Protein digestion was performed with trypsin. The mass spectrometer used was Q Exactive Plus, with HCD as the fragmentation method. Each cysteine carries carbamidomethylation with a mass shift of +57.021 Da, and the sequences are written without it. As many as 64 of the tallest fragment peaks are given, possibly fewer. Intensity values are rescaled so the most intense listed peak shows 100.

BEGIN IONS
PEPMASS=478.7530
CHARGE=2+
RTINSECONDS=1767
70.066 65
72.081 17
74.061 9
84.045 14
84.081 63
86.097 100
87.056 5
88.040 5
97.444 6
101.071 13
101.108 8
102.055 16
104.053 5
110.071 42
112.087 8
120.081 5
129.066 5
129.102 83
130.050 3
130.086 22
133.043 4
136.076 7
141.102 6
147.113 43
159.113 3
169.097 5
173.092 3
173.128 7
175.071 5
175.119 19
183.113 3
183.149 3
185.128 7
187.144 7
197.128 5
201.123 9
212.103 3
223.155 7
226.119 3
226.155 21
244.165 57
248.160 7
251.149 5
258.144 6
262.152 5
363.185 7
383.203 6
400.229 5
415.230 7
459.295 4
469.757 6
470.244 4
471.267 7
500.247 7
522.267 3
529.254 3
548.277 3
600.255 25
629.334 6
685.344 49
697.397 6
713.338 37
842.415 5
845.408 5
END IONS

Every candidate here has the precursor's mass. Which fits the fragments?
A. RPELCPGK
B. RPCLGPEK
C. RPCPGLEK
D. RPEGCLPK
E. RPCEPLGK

Selected: D, RPEGCLPK.

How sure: fairly confident, 95%
Fragment assignments: 70.07 imm. P, 84.05 imm. E-H2O, 84.08 imm. K-NH3, 86.10 imm. L/I, 101.11 imm. K, 102.06 imm. E, 112.09 imm. R-NH3, 129.10 y1-H2O, 130.09 y1-NH3, 133.04 imm. C(cam), 147.11 y1, 212.10 b4-NH3++, 226.16 y2-H2O, 244.17 y2, 383.20 b3, 600.26 b5, 685.34 a6, 713.34 b6